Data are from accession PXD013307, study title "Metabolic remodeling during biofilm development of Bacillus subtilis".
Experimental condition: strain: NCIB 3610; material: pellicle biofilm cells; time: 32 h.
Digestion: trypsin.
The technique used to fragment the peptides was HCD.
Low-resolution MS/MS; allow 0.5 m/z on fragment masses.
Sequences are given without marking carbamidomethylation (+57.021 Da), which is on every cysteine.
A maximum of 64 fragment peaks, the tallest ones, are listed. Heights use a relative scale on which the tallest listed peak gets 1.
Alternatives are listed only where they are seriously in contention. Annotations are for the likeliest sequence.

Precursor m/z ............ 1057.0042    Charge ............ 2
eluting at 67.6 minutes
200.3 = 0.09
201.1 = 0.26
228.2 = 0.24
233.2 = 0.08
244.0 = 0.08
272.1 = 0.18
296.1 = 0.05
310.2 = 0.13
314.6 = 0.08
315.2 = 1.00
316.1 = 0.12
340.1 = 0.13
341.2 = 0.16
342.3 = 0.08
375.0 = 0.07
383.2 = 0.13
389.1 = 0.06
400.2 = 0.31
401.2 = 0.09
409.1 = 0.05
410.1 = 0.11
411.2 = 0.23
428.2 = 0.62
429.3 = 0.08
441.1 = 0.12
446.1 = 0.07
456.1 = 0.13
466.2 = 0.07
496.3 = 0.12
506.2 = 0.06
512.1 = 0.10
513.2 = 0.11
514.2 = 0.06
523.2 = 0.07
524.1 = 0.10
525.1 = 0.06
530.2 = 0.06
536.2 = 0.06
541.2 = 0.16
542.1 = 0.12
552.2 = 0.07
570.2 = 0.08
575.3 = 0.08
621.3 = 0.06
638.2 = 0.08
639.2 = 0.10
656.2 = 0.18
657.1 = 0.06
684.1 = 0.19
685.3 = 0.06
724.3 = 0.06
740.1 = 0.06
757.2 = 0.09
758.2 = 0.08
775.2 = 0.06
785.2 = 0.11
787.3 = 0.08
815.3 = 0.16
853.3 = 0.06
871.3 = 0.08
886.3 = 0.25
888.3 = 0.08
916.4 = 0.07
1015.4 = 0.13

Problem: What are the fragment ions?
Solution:
y2 +YK: 310.2
y3 +M: 441.1
y4 +E: 570.2
y5 +N: 684.1
y6 +M: 815.3
y7 +A: 886.3
y8 +E: 1015.4
b2 +SL: 201.1
b3 +N: 315.2
b4 +I: 428.2
b5 +L: 541.2
b6 +D: 656.2
b7 +M: 787.3
b8 +T: 888.3
y4-H2O: 552.2
b4-H2O: 410.1
b4-NH3: 411.2
b5-H2O: 523.2
b6-H2O: 638.2
b6-NH3: 639.2
b8-NH3: 871.3
a4: 400.2
a5: 513.2
b4 isotope: 429.3
b6 isotope: 657.1
y5 isotope: 685.3

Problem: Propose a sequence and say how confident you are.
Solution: SLNILDMTPLEAMNEMYK (very high)

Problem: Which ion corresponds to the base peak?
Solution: For m/z 315.2, the assignment is b3: the first 3 residues (SLN), charge 1+.

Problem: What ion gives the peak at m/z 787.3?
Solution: m/z 787.3 is labelled b7, which refers to the first 7 residues (SLNILDM), charge 1+.

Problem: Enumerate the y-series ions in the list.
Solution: y2, y3, y4, y5, y6, y7 and y8.